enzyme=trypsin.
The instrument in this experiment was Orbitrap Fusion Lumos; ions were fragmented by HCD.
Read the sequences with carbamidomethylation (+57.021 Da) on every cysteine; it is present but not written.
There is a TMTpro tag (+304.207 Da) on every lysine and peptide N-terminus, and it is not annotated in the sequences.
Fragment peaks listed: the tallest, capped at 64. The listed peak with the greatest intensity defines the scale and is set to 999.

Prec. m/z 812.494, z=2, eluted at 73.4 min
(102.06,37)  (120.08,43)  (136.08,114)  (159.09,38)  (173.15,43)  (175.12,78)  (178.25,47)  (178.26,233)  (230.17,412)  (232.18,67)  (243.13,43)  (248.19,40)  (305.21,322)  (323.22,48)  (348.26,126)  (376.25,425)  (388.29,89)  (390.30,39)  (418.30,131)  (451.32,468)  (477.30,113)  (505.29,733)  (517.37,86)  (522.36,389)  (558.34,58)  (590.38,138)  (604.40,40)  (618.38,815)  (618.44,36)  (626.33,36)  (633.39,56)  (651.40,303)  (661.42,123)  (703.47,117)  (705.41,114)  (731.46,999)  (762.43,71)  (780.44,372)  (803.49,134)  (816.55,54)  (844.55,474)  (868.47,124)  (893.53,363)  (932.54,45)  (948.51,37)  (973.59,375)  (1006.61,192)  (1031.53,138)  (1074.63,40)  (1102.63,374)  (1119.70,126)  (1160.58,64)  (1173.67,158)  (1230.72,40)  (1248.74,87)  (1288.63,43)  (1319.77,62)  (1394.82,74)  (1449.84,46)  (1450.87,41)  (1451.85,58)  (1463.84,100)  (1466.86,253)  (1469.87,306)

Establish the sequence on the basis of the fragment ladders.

Since the precursor at m/z 812.494 has charge 2+, its neutral mass is 1622.973 Da.

Starting from water plus a proton (19.018), the y series reads from the C-terminus:
y1 451.32: +432.30 = K(+304.21)
y2 522.36: +71.04 = A
y3 651.40: +129.04 = E
y4 780.44: +129.04 = E
y5 893.53: +113.09 = L/I
y6 1006.61: +113.08 = L/I
y7 1119.70: +113.09 = L/I
y8 1248.74: +129.04 = E
From the last y ion up to MH+: 375.24 = A with the terminal +304.21

Starting from a proton (1.007), the b series reads from the N-terminus:
b1 376.25: +375.24 = A with the terminal +304.21
b2 505.29: +129.04 = E
b3 618.38: +113.09 = L/I
b4 731.46: +113.08 = L/I
b5 844.55: +113.09 = L/I
b6 973.59: +129.04 = E
b7 1102.63: +129.04 = E
b8 1173.67: +71.04 = A
MH+ minus water minus the last b ion: 432.30 = K(+304.21)

The matching sequence is AELLLEEAK, which has a calculated mass of 1622.974 Da. The masses do not tell L from I, so that choice is not read from the ladders.

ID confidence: very high
Interpreted peaks: imm. E = 102.06, internal EL = 243.13, tag ion = 305.21, a1 = 348.26, b1 = 376.25, y1 = 451.32, a2 = 477.30, b2 = 505.29, y2 = 522.36, a3 = 590.38, b3 = 618.38, y3-H2O = 633.39, y3 = 651.40, a4 = 703.47, b4 = 731.46, y4-H2O = 762.43, y4 = 780.44, precursor-H2O++ = 803.49, a5 = 816.55, b5 = 844.55, y5 = 893.53, b6 = 973.59, y6 = 1006.61, a7 = 1074.63, b7 = 1102.63, y7 = 1119.70, b8 = 1173.67, y8-H2O = 1230.72, y8 = 1248.74
Probable second peptide in the scan: IVSGAAETDQEYYFGQVVR, charge 3, m/z 812.75; its peaks: y1 = 175.12, b2 = 517.37, y5 = 558.34, b3 = 604.40, b4 = 661.42, y6 = 705.41, y7 = 868.47, b7 = 932.54, y8 = 1031.53, y9 = 1160.58, y10 = 1288.63